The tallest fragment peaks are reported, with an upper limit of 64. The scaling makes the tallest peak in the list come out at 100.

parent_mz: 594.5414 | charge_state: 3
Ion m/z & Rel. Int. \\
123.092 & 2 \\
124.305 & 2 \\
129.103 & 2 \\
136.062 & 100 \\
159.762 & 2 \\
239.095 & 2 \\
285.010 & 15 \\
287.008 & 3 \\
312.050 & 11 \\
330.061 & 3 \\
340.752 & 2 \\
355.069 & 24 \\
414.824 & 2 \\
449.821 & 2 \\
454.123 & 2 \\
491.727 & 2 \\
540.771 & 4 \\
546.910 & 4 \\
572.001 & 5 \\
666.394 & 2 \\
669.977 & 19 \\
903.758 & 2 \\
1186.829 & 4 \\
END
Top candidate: not identified
Precursor neutral mass: 1780.602 Da

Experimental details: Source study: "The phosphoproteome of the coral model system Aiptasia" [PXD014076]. The sample originates from Exaiptasia diaphana. Sample conditions: material: whole anemones; extract: TiO2 phosphopeptide enrichment after high pH fractionation. Peptides were produced with trypsin as the protease. Multiply charged fragments may be listed at their singly charged m/z, since the data were charge-deconvoluted.